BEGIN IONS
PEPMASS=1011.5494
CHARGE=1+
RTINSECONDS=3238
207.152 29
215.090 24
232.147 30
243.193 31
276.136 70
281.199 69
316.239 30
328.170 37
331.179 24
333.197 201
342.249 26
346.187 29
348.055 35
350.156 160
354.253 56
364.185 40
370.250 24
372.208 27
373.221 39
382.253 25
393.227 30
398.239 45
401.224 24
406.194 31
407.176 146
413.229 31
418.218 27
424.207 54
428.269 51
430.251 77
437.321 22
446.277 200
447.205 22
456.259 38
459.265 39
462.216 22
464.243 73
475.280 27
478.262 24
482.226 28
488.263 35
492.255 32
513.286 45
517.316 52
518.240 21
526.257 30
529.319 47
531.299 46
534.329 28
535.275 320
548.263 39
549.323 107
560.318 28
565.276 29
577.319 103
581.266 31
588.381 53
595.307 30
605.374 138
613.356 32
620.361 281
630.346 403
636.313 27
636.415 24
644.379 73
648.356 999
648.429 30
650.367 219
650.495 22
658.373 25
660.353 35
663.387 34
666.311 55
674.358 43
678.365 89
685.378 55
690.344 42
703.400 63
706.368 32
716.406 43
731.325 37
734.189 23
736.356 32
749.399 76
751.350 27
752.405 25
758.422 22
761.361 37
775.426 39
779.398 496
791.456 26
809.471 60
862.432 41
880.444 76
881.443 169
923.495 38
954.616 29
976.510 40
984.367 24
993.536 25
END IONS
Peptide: AMFGKLMTI
ID confidence: almost certain
Modifications: none | Calculated mass: 1010.5293 Da | Share of listed intensity explained: 54% | Cleavages seen: 7 of 8 | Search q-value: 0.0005
Matched peaks:
364.185: y(3)
605.374: y(5)
809.471: y(7)
350.156: b(3)
407.176: b(4)
535.275: b(5)
648.356: b(6)
779.398: b(7)
880.444: b(8)
346.187: y(3)-H2O
459.265: y(4)-H2O
644.379: y(6)-H2O
791.456: y(7)-H2O
923.495: y(8)-NH3
518.240: b(5)-NH3
630.346: b(6)-H2O
862.432: b(8)-H2O
620.361: a(6)
993.536: prec-H2O
333.197: int FGK
430.251: int GKLM
446.277: int FGKL

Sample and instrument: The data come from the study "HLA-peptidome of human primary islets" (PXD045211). The analysed material came from Homo sapiens. Islets lysed by bead beating in IGEPAL buffer; HLA-I complexes immunoprecipitated with W6/32 beads, peptides acid-eluted, 5 kDa filtered, C18 cleaned; nanoElute Aurora C18 60 min gradient on timsTOF SCP, DDA-PASEF. Undigested sample; no protease applied. Acquisition instrument: timsTOF SCP.